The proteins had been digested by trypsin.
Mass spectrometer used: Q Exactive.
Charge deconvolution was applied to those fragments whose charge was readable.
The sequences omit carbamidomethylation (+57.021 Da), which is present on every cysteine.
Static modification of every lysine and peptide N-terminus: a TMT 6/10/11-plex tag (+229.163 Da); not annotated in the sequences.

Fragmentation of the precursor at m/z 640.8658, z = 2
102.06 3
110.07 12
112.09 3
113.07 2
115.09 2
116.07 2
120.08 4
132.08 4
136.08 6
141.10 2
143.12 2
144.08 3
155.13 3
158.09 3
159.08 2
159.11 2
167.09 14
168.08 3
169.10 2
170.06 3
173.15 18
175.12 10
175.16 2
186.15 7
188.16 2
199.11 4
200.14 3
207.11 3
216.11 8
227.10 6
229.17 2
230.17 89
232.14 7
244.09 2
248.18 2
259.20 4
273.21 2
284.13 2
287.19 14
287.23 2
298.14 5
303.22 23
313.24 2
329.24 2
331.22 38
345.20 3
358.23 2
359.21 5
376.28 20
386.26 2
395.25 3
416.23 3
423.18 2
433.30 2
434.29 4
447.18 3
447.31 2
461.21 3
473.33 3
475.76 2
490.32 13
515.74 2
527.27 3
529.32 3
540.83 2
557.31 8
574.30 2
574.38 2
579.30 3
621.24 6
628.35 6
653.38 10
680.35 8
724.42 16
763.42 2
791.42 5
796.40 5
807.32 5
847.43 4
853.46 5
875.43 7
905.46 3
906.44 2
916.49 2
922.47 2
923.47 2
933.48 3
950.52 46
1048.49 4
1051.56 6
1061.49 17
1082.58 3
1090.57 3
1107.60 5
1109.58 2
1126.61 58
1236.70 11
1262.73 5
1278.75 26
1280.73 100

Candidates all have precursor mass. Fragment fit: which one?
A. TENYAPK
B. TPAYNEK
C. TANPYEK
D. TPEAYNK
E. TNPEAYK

D, peptide TPEAYNK. The b and y ions that match come to 7 for A, 6 for B, 5 for C, 12 for D and 5 for E.

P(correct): 99%
Assigned peaks:
* 1280.73 = prec
* 230.17 = cleaved tag
* 950.52 = y6
* 331.22 = b1
* 303.22 = a1
* 376.28 = y1
* 724.42 = y4
* 490.32 = y2
* 653.38 = y3
* 557.31 = b3
* 136.08 = immonium Y
* 628.35 = b4
* 298.14 = internal-PEA
* 853.46 = y5
* 791.42 = b5
* 529.32 = a3
* 102.06 = immonium E
* 905.46 = b6
* 933.48 = y6-NH3
* 475.76 = y6 2+
* 763.42 = a5